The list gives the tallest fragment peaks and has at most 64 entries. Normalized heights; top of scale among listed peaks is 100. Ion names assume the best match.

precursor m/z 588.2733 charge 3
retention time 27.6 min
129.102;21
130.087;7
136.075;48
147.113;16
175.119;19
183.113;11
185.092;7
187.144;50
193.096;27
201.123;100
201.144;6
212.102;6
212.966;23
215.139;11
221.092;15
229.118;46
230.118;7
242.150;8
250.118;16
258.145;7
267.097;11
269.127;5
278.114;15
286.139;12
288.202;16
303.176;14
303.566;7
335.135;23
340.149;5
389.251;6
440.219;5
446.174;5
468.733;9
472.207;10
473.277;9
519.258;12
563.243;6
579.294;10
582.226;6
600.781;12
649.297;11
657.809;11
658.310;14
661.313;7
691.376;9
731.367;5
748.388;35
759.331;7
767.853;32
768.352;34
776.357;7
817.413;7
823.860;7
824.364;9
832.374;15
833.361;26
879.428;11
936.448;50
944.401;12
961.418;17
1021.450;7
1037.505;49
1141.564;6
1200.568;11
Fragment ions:
ion	m/z
y1 +K	147.113
y3 +NK	389.251
y6 +NST	691.376
y7 +G	748.388
y8 +M	879.428
y8²⁺	440.219
y9 +G	936.448
y9²⁺	468.733
y10 +T	1037.505
y10²⁺	519.258
y11 +Y	1200.568
y11²⁺	600.781
y12²⁺ +N	657.809
y14²⁺ +GY	767.853
y15²⁺ +E	832.374
b2 +VE	229.118
b3 +G	286.139
b5 +YN	563.243
y1-H2O	129.102
y1-NH3	130.087
y4-NH3	473.277
y7-NH3	731.367
y12-NH3²⁺	649.297
y14-NH3²⁺	759.331
y15-NH3²⁺	823.860
a2	201.123
a3	258.145
int. GY-CO	193.096
int. GY	221.092
int. YN-CO	250.118
int. YN	278.114
int. GYN	335.135
imm Y	136.075
y12²⁺ isotope	658.310
y14²⁺ isotope	768.352
y15-NH3²⁺ isotope	824.364
Peptide: VEGYNYTGMGNSTNKK [high]
Mods: none
Molecular formula: C74H115N21O27S
Monoisotopic mass: 1761.7992 Da
Error: -0.6 ppm
Matched intensity: 69%
Cleavages seen: 12 of 15
Neutral mass: 1761.798 Da
Residues the ladder does not order: N11-T13, N14-K15

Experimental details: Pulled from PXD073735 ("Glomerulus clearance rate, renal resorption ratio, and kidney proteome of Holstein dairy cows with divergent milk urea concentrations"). The sample was obtained from Bos taurus. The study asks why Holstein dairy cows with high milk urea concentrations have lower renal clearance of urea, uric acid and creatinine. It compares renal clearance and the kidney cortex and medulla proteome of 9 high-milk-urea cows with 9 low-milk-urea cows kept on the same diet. Sample details: strain: German Holstein; material: kidney cortex and medulla; medium: total mixed ration, 15% crude protein. The proteins were cleaved with trypsin. Recorded on Q Exactive HF.